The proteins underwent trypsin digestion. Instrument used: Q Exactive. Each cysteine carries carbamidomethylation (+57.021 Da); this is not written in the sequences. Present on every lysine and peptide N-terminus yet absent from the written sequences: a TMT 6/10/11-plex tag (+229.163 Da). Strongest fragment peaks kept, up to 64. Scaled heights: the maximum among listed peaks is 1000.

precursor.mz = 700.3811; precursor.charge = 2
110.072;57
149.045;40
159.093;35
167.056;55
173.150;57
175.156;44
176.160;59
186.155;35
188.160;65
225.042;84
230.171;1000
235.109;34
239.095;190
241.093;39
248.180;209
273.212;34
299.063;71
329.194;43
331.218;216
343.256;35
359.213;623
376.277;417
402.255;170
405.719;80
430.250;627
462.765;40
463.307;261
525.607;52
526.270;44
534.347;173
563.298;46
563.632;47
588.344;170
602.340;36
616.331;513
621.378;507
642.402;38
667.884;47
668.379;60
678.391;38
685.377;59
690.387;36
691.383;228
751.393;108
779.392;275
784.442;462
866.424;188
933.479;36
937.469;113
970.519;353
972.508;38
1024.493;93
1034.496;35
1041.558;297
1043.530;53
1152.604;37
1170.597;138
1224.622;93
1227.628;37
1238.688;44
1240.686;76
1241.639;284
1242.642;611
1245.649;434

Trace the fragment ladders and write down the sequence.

Neutral mass 1398.748 Da (precursor m/z 700.3811, 2+).

For the y series, read from the C-terminus and start from water plus a proton (19.018):
y1 376.277: +357.259 = K(+229.16)
y2 463.307: +87.030 = S
y3 534.347: +71.040 = A
y4 621.378: +87.031 = S
y5 784.442: +163.064 = Y
y6 970.519: +186.077 = W
y7 1041.558: +71.039 = A
MH+ minus the last y ion: 358.20 = E with the terminal +229.16

b series read N-terminus first; origin at a proton (1.007):
b1 359.213: +358.206 = E with the terminal +229.16
b2 430.250: +71.037 = A
b3 616.331: +186.081 = W
b4 779.392: +163.061 = Y
b5 866.424: +87.032 = S
b6 937.469: +71.045 = A
b7 1024.493: +87.024 = S
Difference between MH+ less water and the last b ion: 357.25 = K(+229.16)

matched_peptide = EAWYSASK; calculated_mass = 1398.755 Da.

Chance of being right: 99%
Marked peaks: 230.171 (tag ion), 430.250 (b2), 359.213 (b1), 616.331 (b3), 621.378 (y4), 784.442 (y5), 376.277 (y1), 970.519 (y6), 1041.558 (y7), 779.392 (b4), 463.307 (y2), 691.383 (p-H2O++), 331.218 (a1), 866.424 (b5), 534.347 (y3), 402.255 (a2), 937.469 (b6), 751.393 (a4), 1024.493 (b7), 159.093 (W immonium)